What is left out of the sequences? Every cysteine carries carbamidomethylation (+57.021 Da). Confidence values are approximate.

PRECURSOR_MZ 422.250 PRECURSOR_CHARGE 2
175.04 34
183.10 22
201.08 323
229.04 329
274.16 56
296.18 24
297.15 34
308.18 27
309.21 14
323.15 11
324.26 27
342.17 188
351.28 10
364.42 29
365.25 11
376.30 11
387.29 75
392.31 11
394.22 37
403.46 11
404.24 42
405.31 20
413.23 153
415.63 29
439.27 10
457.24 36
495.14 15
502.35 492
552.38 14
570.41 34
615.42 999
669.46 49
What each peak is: 175.04 = y1 +R, 274.16 = y2 +V, 387.29 = y3 +L, 502.35 = y4 +D, 615.42 = y5 +L, 308.18 = y5^2, 229.04 = b2 +DL, 342.17 = b3 +L, 457.24 = b4 +D, 570.41 = b5 +L, 669.46 = b6 +V, 324.26 = b3-H2O, 439.27 = b4-H2O, 201.08 = a2, 413.23 = parent-H2O^2
Proposed sequence: DLLDLVR
Assignment confidence: high
Share of listed intensity explained: 89%; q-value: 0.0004; From protein: Sulfite reductase [NADPH] flavoprotein alpha-component (cysJ, O32214); Position in protein: 364-370; Neutral mass: 842.485 Da; Stretches of unproven order: D1-L2

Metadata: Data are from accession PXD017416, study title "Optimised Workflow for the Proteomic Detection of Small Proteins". This one is from Bacillus subtilis subsp. subtilis str. 168. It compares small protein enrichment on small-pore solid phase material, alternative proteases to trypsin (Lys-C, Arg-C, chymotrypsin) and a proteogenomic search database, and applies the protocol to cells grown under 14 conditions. enzyme=trypsin. Ion dissociation was performed by CID. The fragment scans are low resolution (about ±0.5 m/z).